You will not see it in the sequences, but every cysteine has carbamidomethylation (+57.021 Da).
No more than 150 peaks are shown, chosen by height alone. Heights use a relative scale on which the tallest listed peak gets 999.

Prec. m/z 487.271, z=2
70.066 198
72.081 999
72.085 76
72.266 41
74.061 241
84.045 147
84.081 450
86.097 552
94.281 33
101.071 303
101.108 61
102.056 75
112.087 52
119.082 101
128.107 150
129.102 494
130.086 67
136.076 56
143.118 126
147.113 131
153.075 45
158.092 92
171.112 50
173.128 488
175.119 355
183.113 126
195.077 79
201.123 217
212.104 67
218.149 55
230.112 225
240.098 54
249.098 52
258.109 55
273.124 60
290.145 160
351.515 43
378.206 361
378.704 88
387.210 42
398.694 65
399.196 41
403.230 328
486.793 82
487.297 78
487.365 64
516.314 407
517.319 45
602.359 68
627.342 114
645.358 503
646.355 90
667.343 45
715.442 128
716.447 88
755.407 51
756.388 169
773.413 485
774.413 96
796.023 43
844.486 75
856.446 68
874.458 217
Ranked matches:
  VTQEIIDR | secure, 99%
Bonds covered: 7 of 7
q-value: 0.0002
From protein: Glycolate oxidase, subunit GlcD (ANACAC_01345, B0MCQ3)
Species: Anaerostipes caccae
Residues whose order the peaks leave open: none
Peak assignments:
mz,ion
72.081,immonium V
86.097,immonium L/I
645.358,y5
173.128,a2
773.413,y6
516.314,y4
378.206,y6-H2O++
175.119,y1
403.230,y3
101.071,immonium Q
74.061,immonium T
230.112,int. TQ
201.123,b2
874.458,y7
756.388,y6-NH3
290.145,y2
84.045,immonium E-H2O
183.113,b2-H2O
627.342,y5-H2O
774.413,y6 13C
158.092,y1-NH3
378.704,y6-H2O++ 13C
102.056,immonium E
856.446,y7-H2O
212.104,int. TQ-H2O
273.124,y2-NH3
258.109,int. QE
240.098,int. QE-H2O
112.087,immonium R-NH3
755.407,y6-H2O
517.319,y4 13C
387.210,y6++

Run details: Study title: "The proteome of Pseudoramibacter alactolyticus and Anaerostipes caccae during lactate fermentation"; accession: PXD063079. Species listed for the study: Anaerostipes caccae and Pseudoramibacter alactolyticus. The peptides result from digestion with trypsin. Fragmentation was carried out by HCD, with Q Exactive as the instrument.